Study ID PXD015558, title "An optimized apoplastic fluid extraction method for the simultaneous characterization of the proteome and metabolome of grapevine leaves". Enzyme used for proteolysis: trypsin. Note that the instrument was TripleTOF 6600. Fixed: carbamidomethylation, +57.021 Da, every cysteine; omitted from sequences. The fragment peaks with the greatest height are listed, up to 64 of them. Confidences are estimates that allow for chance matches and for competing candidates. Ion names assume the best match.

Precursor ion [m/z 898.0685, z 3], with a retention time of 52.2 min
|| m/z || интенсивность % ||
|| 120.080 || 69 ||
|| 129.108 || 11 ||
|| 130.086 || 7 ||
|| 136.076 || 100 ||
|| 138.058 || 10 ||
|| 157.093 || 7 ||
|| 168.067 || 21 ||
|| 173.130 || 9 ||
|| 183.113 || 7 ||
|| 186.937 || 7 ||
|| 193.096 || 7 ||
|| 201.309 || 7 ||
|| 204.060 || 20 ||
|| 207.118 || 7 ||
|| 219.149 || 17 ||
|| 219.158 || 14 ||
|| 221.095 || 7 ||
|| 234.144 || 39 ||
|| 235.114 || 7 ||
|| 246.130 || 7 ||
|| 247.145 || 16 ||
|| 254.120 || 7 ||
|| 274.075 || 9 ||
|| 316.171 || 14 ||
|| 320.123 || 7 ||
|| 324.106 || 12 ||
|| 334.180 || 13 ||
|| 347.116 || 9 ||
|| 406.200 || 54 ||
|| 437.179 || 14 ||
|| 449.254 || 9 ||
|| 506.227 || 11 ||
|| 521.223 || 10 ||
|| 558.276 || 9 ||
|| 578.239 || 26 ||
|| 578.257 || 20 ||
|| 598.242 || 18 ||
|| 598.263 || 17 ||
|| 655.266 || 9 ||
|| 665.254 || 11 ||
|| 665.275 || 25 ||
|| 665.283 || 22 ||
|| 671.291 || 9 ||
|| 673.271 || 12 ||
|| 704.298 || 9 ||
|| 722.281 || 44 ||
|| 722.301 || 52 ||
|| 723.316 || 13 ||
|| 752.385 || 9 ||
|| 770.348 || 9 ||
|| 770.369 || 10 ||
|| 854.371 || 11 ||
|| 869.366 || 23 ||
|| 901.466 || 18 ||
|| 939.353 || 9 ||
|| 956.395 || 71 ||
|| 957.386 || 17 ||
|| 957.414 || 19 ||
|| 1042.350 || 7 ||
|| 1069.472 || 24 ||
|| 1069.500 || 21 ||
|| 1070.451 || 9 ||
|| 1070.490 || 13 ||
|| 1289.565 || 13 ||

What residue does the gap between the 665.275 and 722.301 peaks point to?
Observed 57.026, residue mass 57.021, matched to glycine (G).

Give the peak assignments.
[(136.08, "Y immonium"), (956.40, "y10"), (120.08, "F immonium"), (406.20, "y4"), (722.30, "y8"), (234.14, "y2"), (578.24, "y6"), (665.28, "y7"), (1069.47, "y11"), (869.37, "y9"), (957.41, "y10 M+1"), (219.15, "a2"), (957.39, "y10 M+1"), (247.15, "b2"), (316.17, "b3-H2O"), (334.18, "b3"), (723.32, "y8 M+1"), (1070.49, "y11 M+1"), (1289.57, "y13"), (324.11, "int(YC)"), (521.22, "y5"), (939.35, "y10-NH3"), (704.30, "y8-H2O"), (770.35, "b6"), (130.09, "y1-NH3"), (193.10, "int(GY-CO)"), (221.10, "int(GY)")]

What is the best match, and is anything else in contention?
1) VFSYCLPSSSSSTGYLSFGSGDGDSK - 99%